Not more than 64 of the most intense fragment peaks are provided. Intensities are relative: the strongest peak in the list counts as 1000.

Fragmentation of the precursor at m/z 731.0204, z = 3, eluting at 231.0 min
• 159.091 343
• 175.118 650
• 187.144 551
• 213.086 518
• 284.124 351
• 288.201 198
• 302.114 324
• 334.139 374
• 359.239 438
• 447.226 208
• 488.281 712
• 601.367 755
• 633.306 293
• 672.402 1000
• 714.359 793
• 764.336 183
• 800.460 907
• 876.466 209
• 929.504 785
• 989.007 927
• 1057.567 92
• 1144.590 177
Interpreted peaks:
175.118	y(1) +R
288.201	y(2) +L
359.239	y(3) +A
488.281	y(4) +E
601.367	y(5) +L
672.402	y(6) +A
800.460	y(7) +Q
929.504	y(8) +E
1057.567	y(9) +Q
1144.590	y(10) +S
714.359	y(13)++ +PDA
302.114	b(2) +WD
633.306	b(5) +FAL
764.336	b(6) +M
213.086	int(PD)
284.124	int(PDA)
334.139	int(DFA)
447.226	int(DFAL)
159.091	W immonium
Possible sequences: {"WDFALMPDASQEQALEALR": 0.99}
Modified residues: none
Chemical formula: C97H147N25O31S
Theoretical neutral mass: 2190.0416 Da
Precursor error: -1.0 ppm
Intensity explained: 84%
Bond coverage: 13 of 18
Species: Pseudomonas putida
Observed mass: 2190.039 Da
Stretches of unproven order: W1-D2, F3-L5, P7-A9

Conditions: The sample originates from Pseudomonas putida KT2440. Sample conditions: strain: PaW85 (KT2440 isogenic); material: whole cells; genotype: wild type; medium: M9 glucose + casamino acids; time: mid-log phase. The digesting enzyme was trypsin. Spectra from LTQ Orbitrap XL.